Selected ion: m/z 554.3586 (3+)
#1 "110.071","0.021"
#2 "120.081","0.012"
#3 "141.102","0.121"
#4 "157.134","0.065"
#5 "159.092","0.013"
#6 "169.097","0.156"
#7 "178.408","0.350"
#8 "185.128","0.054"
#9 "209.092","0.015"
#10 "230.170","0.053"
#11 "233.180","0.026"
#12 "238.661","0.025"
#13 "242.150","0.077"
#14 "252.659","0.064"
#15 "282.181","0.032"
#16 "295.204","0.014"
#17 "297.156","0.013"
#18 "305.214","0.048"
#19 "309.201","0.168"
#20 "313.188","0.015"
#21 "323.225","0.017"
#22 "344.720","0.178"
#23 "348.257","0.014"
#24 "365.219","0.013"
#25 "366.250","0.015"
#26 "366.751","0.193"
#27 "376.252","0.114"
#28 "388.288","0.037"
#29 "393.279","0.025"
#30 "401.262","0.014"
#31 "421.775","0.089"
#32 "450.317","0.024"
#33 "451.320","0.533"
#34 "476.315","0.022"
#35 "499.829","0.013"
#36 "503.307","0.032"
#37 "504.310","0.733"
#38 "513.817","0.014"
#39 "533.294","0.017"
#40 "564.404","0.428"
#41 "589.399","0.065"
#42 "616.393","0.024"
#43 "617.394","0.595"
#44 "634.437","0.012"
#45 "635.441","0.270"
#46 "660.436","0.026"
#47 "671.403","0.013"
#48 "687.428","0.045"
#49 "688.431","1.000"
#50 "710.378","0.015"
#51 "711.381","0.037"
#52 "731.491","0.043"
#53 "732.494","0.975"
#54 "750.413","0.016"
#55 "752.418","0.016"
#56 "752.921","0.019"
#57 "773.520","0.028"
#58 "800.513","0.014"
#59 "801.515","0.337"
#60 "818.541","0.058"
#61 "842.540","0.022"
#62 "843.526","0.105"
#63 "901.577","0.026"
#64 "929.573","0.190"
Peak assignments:
451.32	y1
564.40	y2
635.44	y3
732.49	y4
366.75	y4^2
376.25	b1
504.31	b2
617.39	b3
688.43	b4
801.52	b5
929.57	b6
843.53	y5-NH3
671.40	b4-NH3
348.26	a1
476.32	a2
589.40	a3
660.44	a4
773.52	a5
901.58	a6
141.10	internal PA-CO
157.13	internal IA-CO
169.10	internal PA
185.13	internal IA
242.15	internal QI
282.18	internal PAL
297.16	internal QPA
313.19	internal QIA
305.21	tag ion
Proposed peptide: (tmtpro)-AQIALQPALK(tmtpro)
Confidence: high, 99%
Mods: a TMTpro tag on the N-terminus and a TMTpro tag on K10
Matched intensity: 80%
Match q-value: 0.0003
Protein: Superoxide dismutase [Mn], mitochondrial (SOD2, P04179)
Location: 80-89

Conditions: The sample originates from Homo sapiens. Conditions of this sample: strain: HCT116; material: cell lysate; extract: soluble fraction after 48-58 °C heat gradient; multiplexed treatments: water control, O-acetyl-ADP-ribose, ADP-ribose, nicotinamide, NAD, AMP (1 mM each). Digested with trypsin. Peptides were fragmented with HCD and the spectra were recorded on Orbitrap Fusion Lumos.